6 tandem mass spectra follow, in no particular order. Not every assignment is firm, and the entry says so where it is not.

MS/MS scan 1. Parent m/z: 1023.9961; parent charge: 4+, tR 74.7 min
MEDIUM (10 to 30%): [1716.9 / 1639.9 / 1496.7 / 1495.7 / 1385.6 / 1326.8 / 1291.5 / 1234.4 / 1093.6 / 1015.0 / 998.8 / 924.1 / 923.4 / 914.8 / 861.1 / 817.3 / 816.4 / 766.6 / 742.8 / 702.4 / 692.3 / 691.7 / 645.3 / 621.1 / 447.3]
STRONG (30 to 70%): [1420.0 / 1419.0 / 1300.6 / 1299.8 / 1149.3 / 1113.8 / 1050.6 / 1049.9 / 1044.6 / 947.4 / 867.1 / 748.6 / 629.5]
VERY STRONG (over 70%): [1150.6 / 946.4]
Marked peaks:
447.3,y2+
629.5,y10++
645.3,b5+ or y4+
702.4,y5+
742.8,y19+++
766.6,y20+++
816.4,y6+
923.4,y25+++
946.4,b8+
947.4,b8+ M+1
998.8,y27+++
1049.9,y29+++
1113.8,y19++
1149.3,y20++
1150.6,y32+++
1299.8,y23++
1419.0,b27++
1495.7,b14+
Best match: [TMT6plex]-SGIGTGDEPGPQGLN[Deamidated]GEAGPEDPSRETPSQENGPTAK[TMT6plex]
Estimated confidence: 55%
Runners-up: none found

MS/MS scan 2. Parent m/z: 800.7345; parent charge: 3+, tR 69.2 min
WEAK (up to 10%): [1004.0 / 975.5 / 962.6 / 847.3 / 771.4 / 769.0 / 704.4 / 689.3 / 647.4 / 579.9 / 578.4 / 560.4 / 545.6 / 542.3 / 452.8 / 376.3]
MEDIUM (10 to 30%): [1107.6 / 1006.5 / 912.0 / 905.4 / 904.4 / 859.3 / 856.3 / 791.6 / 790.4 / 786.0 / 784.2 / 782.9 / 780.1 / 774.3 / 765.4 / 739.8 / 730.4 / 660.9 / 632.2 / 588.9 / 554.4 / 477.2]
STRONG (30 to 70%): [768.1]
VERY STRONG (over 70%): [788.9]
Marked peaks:
376.3,y1+
477.2,y2+
542.3,b3-H2O+
554.4,b8++
578.4,y3+
579.9,b9-H2O++
588.9,b9++
632.2,b10++
647.4,y11++
660.9,b11++
704.4,b12++
730.4,b5+
739.8,b13++
771.4,y13++
847.3,b15++
859.3,b6+
912.0,b16++ or y16-H2O++
962.6,b17++
1004.0,b18-H2O++
1006.5,b7+
1107.6,b8+
Best match: [TMT6plex]-SENGLEFTS[Dehydrated]SGSANTETTK[TMT6plex]
Estimated confidence: 40%
Runners-up: [TMT6plex]-SENGLEFTSS[Dehydrated]GSANTETTK[TMT6plex] (20%); [TMT6plex]-SENGLEFTSSGSANTE[Dehydrated]TTK[TMT6plex] (10%); [TMT6plex]-SENGLEFTSSGSANT[Dehydrated]ETTK[TMT6plex] (5%)
Localization is not certain.

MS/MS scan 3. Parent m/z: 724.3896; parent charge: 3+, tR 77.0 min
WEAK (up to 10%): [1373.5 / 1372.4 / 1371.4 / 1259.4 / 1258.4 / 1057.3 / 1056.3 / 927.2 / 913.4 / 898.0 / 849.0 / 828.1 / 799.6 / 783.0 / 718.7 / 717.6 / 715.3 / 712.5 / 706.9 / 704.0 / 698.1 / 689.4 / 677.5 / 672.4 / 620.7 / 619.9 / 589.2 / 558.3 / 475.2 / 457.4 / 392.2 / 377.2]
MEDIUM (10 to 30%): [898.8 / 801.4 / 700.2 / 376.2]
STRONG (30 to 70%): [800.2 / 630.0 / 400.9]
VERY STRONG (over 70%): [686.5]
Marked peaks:
376.2,y1+
377.2,y1+ M+1
400.9,y5++
475.2,y2+
558.3,y7++
589.2,y3+
630.0,b8++
672.4,y9++
686.5,b9++
800.2,y5+
801.4,y5+ M+1
828.1,b5+
849.0,b12++
898.8,b13++
913.4,y6+
927.2,b6+
1056.3,b7+
1258.4,b8+
1259.4,b8+ M+1
1371.4,b9+
Best match: [TMT6plex]-NSSYFVEW[Oxidation]IPNNVK[TMT6plex]
Estimated confidence: 90%
Runners-up: none found

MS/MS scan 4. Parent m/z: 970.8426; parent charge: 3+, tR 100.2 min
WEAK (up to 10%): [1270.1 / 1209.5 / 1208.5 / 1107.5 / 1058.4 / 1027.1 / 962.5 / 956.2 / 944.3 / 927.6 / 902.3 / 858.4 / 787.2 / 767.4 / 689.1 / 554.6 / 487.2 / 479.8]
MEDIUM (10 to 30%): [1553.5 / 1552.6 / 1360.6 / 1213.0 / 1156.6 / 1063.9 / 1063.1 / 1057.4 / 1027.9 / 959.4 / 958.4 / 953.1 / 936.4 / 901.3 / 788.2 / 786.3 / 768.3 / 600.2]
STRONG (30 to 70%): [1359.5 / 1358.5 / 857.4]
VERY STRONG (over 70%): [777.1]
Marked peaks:
479.8,b7++
487.2,y4+
554.6,y9++
600.2,y5+
689.1,b4+
777.1,y13++
786.3,y6+
787.2,y6+ M+1
788.2,b5+
857.4,y7+
858.4,y7+ M+1
901.3,b6+
927.6,y16++
958.4,b7+
959.4,b7+ M+1
1027.9,b17++
1057.4,b8+
1058.4,b8+ M+1
1063.1,b18++
1107.5,y9+
1156.6,b19++
1208.5,y10+
1209.5,y10+ M+1
1213.0,b20++
1270.1,b21++
1358.5,b11+
1359.5,b11+ M+1
1552.6,y13+
1553.5,y13+ M+1
Best match: [TMT6plex]-LGC[Carbamidomethyl]EVLGVSVDS[Dehydrated]QFTHLAWINTPR
Estimated confidence: 50%
Runners-up: [TMT6plex]-LGC[Carbamidomethyl]EVLGVSVDSQFT[Dehydrated]HLAWINTPR (35%)
Localization is not certain.

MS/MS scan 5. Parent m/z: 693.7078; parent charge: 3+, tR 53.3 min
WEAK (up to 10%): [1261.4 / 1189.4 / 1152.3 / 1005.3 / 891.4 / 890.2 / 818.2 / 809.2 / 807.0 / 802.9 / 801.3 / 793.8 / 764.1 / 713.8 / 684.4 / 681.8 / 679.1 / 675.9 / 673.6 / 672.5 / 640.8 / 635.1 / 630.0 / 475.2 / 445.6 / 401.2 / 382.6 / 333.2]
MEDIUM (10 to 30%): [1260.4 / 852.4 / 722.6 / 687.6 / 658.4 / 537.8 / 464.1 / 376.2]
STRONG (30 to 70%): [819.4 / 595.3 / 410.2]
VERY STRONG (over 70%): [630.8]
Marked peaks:
333.2,b3++
376.2,y1+
382.6,b4++
410.2,y5++
445.6,y6++
464.1,b5++
475.2,y2+
537.8,b6++
595.3,b7++
630.8,b8++
635.1,y3+
658.4,y9++
679.1,b9++
687.6,precursor-H2O+++
713.8,b10-H2O++
722.6,b10++
764.1,b4+
793.8,b11-H2O++
801.3,y5-H2O+
802.9,b11++
819.4,y5+
852.4,b12++
890.2,y6+
891.4,y6+ M+1
1005.3,y7+
1152.3,y8+
1189.4,b7+
1260.4,b8+
1261.4,b8+ M+1
Best match: [TMT6plex]-LH[Carbamidomethyl]QVYFDAPSC[Carbamidomethyl]VK[TMT6plex]
Estimated confidence: 65%
Runners-up: none found

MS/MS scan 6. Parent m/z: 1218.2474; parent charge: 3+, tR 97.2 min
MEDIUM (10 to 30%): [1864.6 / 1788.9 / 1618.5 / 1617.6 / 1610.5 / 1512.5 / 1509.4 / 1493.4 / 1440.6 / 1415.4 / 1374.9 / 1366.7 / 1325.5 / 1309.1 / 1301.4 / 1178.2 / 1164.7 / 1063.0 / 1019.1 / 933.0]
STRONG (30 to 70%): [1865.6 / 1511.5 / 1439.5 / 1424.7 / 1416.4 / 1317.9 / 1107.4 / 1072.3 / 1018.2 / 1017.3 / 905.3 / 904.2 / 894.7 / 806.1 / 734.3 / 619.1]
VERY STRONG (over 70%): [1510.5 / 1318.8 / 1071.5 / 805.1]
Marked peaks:
619.1,y5+
734.3,y6+
805.1,y7+
806.1,y7+ M+1
894.7,y17++
904.2,y8+
905.3,y8+ M+1
933.0,b17++
1017.3,y9+
1018.2,y9+ M+1
1071.5,y21++
1107.4,y22++
1301.4,y12+ or y25++
1309.1,b25-H2O++
1317.9,b25++
1325.5,b11+
1374.9,b26++
1416.4,y28++
1439.5,b12+
1440.6,b12+ M+1
1493.4,b13-NH3+
1509.4,y30++
1510.5,b13+
1511.5,b13+ M+1
1610.5,b30++
1617.6,y15+
1864.6,b17+
1865.6,b17+ M+1
Best match: [TMT6plex]-FGSNGEGN[Deamidated]GQFNAPTGVAVDSNGNIIVADWGNSR with an M+1 precursor
Estimated confidence: 45%
Runners-up: [TMT6plex]-FGSN[Deamidated]GEGNGQFNAPTGVAVDSNGNIIVADWGNSR with an M+1 precursor (35%); [TMT6plex]-FGSNGEGNGQFN[Deamidated]APTGVAVDSNGNIIVADWGNSR with an M+1 precursor (5%)

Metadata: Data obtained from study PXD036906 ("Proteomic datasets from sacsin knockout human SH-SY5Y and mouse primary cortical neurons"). The biological material was derived from Mus musculus. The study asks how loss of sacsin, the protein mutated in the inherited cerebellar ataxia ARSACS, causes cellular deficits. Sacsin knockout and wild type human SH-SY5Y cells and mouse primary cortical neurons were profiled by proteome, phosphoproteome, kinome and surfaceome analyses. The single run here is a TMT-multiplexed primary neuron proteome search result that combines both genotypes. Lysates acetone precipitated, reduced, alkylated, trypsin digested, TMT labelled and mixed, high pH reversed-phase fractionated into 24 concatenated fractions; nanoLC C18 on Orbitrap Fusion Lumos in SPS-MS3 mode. Protease used: trypsin. Fragmentation | CID. Fragment tolerance: 0.5 m/z.